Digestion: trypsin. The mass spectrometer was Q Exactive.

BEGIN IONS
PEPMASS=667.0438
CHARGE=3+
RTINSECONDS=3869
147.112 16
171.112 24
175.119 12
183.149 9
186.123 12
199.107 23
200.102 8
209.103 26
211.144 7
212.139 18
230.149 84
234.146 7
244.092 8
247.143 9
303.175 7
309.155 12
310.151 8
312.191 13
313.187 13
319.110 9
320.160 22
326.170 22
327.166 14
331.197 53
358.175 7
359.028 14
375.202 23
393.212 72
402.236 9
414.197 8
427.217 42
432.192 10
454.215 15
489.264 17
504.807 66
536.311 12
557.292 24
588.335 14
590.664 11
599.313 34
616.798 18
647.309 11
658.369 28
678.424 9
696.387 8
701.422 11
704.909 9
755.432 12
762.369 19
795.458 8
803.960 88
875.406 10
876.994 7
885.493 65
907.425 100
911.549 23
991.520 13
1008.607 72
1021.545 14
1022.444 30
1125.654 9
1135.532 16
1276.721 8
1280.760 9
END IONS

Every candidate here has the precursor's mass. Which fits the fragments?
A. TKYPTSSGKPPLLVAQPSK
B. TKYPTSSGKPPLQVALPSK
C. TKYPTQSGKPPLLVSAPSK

TKYPTQSGKPPLLVSAPSK, labeled C. Matching the b and y ions to the spectrum gives 9 for A, 9 for B and 18 for C.

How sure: 99%
Identified fragments:
y16++ 803.96
b2+ 230.15
y10+ 1008.61
b3+ 393.21
y10++ 504.81
y17++ 885.49
y3+ 331.20
internal PTQSGK 599.31
internal PT-CO 171.11
y9+ 911.55
internal PT 199.11
b3-H2O+ 375.20
b2-H2O+ 212.14
y5+ 489.26
y1+ 147.11
y6+ 588.34
internal PTQ 327.17
b9+ 991.52
y3-H2O+ 313.19
y16+++ 536.31
internal PTQ-H2O 309.16
internal GK 186.12
y15++ 755.43
y7+ 701.42
y17+++ 590.66
internal PL-CO 183.15
y4+ 402.24
y14++ 704.91
y13+ 1280.76
internal PTQS 414.20
y2+ 234.15
internal PL 211.14